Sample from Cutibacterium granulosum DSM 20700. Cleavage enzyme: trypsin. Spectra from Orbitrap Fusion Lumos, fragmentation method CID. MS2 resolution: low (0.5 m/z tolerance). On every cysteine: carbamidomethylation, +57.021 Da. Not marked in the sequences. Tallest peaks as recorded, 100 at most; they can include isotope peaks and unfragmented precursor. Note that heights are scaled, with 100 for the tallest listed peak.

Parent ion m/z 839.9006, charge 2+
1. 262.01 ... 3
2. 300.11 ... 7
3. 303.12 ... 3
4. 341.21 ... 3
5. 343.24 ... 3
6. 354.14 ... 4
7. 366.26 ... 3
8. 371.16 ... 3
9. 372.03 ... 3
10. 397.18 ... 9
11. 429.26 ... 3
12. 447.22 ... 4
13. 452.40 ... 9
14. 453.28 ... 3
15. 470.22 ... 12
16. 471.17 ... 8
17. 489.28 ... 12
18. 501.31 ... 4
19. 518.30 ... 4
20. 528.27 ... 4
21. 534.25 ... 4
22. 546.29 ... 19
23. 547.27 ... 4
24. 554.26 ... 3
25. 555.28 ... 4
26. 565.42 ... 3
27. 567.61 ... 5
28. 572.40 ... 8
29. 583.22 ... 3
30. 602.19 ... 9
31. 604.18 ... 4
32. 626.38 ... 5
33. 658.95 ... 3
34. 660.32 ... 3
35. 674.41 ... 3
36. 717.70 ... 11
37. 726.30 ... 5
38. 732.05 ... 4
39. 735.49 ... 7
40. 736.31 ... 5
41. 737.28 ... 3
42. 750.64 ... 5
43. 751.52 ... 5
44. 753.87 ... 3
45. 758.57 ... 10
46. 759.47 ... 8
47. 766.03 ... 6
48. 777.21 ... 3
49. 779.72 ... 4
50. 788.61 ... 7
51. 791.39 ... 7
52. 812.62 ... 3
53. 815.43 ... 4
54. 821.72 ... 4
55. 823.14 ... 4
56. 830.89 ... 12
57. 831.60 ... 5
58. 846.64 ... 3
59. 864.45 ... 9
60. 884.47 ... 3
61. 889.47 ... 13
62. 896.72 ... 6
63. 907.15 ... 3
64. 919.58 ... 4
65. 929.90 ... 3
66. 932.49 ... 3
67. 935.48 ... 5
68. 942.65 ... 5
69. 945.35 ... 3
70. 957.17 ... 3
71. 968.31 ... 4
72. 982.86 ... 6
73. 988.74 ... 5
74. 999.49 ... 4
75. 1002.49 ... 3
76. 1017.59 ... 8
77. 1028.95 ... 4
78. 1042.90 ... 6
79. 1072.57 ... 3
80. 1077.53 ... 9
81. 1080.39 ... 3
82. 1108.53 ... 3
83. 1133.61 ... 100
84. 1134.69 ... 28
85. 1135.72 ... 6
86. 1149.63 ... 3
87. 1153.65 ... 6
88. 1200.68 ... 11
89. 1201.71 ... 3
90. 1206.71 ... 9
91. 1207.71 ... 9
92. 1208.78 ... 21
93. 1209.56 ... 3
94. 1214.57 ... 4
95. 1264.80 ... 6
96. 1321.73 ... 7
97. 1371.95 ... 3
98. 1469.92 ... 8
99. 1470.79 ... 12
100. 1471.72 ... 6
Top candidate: EVEGMPTADFLWQR
Certainty: 99%
PTMs: none; Calculated monoisotopic mass: 1677.7821 Da; Precursor error: +2.7 ppm; Explained intensity: 36%; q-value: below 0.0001; Neutral mass: 1677.787 Da
Labelled peaks:
- y2, 303.12
- b4-H2O, 397.18
- y3, 489.28
- a5, 518.30
- b5-H2O, 528.27
- b5, 546.29
- b5 13C, 547.27
- y4, 602.19
- b7-H2O, 726.30
- b8, 815.43
- p-H2O²⁺, 830.89
- y6, 864.45
- y7, 935.48
- b10, 1077.53
- y9, 1133.61
- y9 13C, 1134.69
- y11, 1321.73